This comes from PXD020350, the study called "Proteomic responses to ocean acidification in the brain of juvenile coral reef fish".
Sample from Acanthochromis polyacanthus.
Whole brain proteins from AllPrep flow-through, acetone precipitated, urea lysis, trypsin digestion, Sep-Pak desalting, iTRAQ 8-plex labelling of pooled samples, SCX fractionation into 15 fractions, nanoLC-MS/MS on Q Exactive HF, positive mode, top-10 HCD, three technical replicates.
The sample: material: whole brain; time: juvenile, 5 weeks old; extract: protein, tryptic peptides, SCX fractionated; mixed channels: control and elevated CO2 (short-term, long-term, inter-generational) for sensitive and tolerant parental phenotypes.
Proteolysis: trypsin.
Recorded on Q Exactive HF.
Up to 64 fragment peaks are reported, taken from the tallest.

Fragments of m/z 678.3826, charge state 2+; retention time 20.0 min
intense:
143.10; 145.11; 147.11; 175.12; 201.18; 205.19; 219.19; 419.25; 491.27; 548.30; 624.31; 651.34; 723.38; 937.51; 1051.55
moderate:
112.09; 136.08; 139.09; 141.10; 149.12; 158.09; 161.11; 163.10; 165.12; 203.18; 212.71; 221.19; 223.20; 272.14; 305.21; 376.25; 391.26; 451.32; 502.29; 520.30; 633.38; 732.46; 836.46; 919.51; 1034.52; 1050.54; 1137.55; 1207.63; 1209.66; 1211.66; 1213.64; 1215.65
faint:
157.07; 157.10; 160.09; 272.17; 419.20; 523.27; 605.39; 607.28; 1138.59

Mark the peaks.
112.09,imm. R-NH3
158.09,y1-NH3
175.12,y1
272.14,y2-NH3
391.26,a1
419.20,y3-NH3
419.25,b1
502.29,b2-H2O
520.30,b2
523.27,y4
605.39,a3
607.28,y5-NH3
624.31,y5
633.38,b3
723.38,y6
732.46,b4
836.46,y7
919.51,y8-H2O
937.51,y8

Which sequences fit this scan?
  [iTRAQ8plex]-NTIVTSFNR - secure, 99%

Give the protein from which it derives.
Aconitate hydratase, mitochondrial (A0A3Q1FFW7), residues 468 to 476 (shared; other genes: 1).

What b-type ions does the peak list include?
b1, b2, b3 and b4.

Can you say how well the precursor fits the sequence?
Referenced to the computed m/z of 678.3829, the error is -0.4 ppm.